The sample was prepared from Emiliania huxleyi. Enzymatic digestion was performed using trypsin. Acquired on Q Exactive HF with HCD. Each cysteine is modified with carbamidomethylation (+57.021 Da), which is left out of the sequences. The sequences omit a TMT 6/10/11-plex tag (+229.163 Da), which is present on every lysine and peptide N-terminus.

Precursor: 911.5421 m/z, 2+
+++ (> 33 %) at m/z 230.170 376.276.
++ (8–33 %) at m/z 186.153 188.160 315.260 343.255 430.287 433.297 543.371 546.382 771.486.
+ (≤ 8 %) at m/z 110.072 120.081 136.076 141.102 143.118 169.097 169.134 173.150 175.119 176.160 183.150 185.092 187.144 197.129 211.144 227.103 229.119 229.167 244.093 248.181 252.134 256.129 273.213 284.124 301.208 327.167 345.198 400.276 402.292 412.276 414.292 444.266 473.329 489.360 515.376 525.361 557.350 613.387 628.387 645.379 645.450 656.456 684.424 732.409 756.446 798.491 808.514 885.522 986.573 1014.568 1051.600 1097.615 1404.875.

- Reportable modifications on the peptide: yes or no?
  None to report.

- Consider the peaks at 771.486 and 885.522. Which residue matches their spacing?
  Observed 114.036, residue mass 114.043, matched to asparagine (N).

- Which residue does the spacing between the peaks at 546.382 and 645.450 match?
  They sit 99.068 apart, and that matches valine (V) (residue mass 99.068).

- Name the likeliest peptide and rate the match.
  {"ISLLDNEYVGIK": "99%"}

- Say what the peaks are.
  imm. Y 136.076
internal LD 229.119
cleaved tag 230.170
internal NE 244.093
a1 315.260
b1 343.255
y1 376.276
a2 402.292
b2-H2O 412.276
b2 430.287
y2 489.360
a3 515.376
b3-H2O 525.361
b3 543.371
y3 546.382
y4 645.450
b4 656.456
b5 771.486
y5 808.514
b6 885.522
a7 986.573
b7 1014.568
y7 1051.600

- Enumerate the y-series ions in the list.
  y1, y2, y3, y4, y5 and y7.

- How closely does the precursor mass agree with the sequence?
  Since the calculated m/z is 911.5399, the error works out to +2.4 ppm.